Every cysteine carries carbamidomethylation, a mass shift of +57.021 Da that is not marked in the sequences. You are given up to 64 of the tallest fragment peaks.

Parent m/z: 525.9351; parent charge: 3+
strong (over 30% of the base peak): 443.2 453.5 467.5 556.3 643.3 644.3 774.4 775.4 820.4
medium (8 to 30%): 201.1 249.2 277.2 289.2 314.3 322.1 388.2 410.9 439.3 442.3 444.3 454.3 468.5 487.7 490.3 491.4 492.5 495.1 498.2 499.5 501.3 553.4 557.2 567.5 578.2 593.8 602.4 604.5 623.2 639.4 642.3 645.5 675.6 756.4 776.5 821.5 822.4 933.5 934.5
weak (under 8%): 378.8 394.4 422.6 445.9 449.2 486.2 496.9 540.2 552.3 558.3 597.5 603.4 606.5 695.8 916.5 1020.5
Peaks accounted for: y2 (314.3), y3 (443.2), y4 (556.3), y5 (643.3), y6 (756.4), y6++ (378.8), y11++ (675.6), b7 (820.4), b7++ (410.9), b8 (933.5), b8++ (467.5), b9 (1020.5), b10++ (567.5), y3 13C (444.3), y4 13C (557.2), y5 13C (644.3), b7 13C (821.5)
Possible identities:
1. LIHPDEDISLEER[Label:13C(6)15N(4)]: near certain
Modified residues: a heavy SILAC label on R13
Elemental formula: C61[13C]6H108N14[15N]4O25
Matched intensity: 45%
Cleavages seen: 6 of 12
Taxon: Homo sapiens
Observed mass: 1574.783 Da

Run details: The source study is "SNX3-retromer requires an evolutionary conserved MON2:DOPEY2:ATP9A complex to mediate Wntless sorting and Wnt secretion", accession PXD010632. Source organism: Homo sapiens. Conditions of this sample: strain: RPE-1; material: cell lysate; extract: GFP nanotrap immunoprecipitation; silac channels: GFP (light), GFP-SNX3 (medium), GFP-SNX12 (heavy). Enzyme: trypsin. Fragmentation was carried out by CID, with LTQ Orbitrap Velos as the instrument. Low-resolution MS/MS; allow 0.5 m/z on fragment masses.